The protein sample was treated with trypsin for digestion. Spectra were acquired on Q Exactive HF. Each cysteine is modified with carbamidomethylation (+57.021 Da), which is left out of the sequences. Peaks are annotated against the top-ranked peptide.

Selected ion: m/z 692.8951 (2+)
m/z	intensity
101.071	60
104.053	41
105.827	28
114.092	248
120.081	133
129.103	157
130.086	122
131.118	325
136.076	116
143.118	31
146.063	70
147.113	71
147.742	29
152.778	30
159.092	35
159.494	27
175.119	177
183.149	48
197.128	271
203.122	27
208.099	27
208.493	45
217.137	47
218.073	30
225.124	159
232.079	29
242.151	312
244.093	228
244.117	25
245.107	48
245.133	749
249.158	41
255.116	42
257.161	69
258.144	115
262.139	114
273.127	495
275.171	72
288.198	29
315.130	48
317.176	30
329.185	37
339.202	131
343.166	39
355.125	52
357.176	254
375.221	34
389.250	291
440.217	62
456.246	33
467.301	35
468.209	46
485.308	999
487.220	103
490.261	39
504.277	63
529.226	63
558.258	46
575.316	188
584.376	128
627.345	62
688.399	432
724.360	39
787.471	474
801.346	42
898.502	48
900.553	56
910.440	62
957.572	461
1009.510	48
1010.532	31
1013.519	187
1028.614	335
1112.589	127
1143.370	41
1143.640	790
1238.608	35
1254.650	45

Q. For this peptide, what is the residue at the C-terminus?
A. R, arginine.

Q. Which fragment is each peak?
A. 101.071 = imm. Q, 175.119 = y1, 225.124 = b2-NH3, 242.151 = b2, 244.093 = internal-DAG, 315.130 = internal-QDA, 329.185 = a3, 357.176 = b3, 389.250 = y3, 468.209 = b5-NH3, 504.277 = y4, 575.316 = y5, 627.345 = y12-H2O^2, 688.399 = y6, 787.471 = y7, 900.553 = y8, 957.572 = y9, 1028.614 = y10, 1143.640 = y11

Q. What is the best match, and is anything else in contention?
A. IQDAGLVLADTLR
P(correct): 0.99

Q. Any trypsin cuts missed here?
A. No, none.

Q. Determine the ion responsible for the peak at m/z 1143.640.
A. The ion at m/z 1143.640 is y11, corresponding to the last 11 residues (DAGLVLADTLR), charge 1+.

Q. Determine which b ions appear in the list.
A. b2 and b3.